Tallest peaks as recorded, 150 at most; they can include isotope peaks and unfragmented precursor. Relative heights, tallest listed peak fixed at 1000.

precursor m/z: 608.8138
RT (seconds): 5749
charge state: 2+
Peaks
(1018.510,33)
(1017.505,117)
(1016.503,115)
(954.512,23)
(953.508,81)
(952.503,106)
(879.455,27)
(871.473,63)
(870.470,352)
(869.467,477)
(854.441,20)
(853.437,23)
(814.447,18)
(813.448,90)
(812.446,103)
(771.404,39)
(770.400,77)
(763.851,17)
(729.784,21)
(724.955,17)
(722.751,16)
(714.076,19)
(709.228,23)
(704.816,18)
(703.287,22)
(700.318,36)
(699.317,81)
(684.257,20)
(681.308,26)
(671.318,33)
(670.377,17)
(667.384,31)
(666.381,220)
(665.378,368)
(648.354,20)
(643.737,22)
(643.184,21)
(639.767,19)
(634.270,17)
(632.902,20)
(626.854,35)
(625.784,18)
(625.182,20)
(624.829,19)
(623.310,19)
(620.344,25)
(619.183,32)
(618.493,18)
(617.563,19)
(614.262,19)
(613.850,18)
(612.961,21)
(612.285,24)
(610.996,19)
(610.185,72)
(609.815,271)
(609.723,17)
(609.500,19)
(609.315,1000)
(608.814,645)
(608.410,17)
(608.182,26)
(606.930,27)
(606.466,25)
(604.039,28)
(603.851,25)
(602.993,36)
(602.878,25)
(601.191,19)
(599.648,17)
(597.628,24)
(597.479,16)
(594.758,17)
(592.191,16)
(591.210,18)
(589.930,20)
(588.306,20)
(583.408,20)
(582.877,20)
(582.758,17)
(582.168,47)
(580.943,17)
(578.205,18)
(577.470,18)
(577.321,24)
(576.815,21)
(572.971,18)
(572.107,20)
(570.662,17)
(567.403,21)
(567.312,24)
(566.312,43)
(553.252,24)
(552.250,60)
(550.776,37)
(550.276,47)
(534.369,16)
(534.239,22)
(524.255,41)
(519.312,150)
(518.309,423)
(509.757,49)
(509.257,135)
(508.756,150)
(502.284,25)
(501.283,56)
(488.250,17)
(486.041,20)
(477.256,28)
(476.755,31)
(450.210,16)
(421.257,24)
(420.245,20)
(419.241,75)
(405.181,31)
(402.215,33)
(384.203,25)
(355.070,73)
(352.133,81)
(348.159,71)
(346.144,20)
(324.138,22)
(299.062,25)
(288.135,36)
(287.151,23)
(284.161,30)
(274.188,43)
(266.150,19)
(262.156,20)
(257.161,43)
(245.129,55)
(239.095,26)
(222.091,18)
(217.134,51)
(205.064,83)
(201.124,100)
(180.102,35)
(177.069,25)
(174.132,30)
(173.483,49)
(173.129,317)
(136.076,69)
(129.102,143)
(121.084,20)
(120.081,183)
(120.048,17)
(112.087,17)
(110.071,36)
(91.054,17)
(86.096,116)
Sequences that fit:
1) SLM(+15.99)GFFPFRV, probability 99%
Precursor mass error: +1.6 ppm
Backbone bonds with an ion: 8 of 9
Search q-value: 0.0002
Source protein: Little elongation complex subunit 2 (ICE2, Q659A1)
Protein's organism: Homo sapiens
Interpreted peaks:
  608.81 precursor^2
  869.47 y7
  518.31 y4
  665.38 y5
  870.47 y7 isotope
  173.13 a2
  666.38 y5 isotope
  120.08 Imm-F
  508.76 y8^2
  519.31 y4 isotope
  509.26 y8^2 isotope
  1017.51 y8 isotope
  86.10 Imm-L/I
  1016.50 y8
  952.50 y8-64
  812.45 y6
  201.12 b2
  813.45 y6 isotope
  205.06 int M(+15.99)G
  352.13 int M(+15.99)GF
  699.32 b6
  953.51 y8-64 isotope
  348.16 b3
  871.47 y7 2nd isotope
  552.25 b5
  501.28 y4-17
  245.13 int FP
  217.13 int FP-28
  509.76 y8^2 2nd isotope
  550.28 b9^2
  257.16 y2-17
  274.19 y2
  524.26 a5
  550.78 b9^2 isotope
  700.32 b6 isotope
  671.32 a6
  1018.51 y8 2nd isotope
  476.76 y8-64^2
  667.38 y5 2nd isotope
  405.18 b4
  174.13 a2 isotope
  284.16 b3-64
  477.26 y8-64^2 isotope
  681.31 b6-18
  502.28 y4-17 isotope
  177.07 int M(+15.99)G-28
  553.25 b5 isotope
  421.26 y3
  577.32 precursor-64^2 isotope
  954.51 y8-64 2nd isotope
  534.24 b5-18
  576.82 precursor-64^2
  121.08 Imm-F isotope
  648.35 y5-17
  814.45 y6 2nd isotope
  112.09 Imm-R-17
  488.25 b5-64

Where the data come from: Species: Homo sapiens. Recorded for this sample: run type: fraction series; strain: SK-N-MC expressing HLA-A*02:01; material: cells; health: Ewing sarcoma; treatment: interferon gamma; dose: 100 IU/mL; time: 24 h; extract: HLA class I peptides (bb7.2 immunoprecipitation); fraction: 5. No protease digestion was performed before the peptides were measured. Note that the data were acquired on Orbitrap Fusion with HCD fragmentation.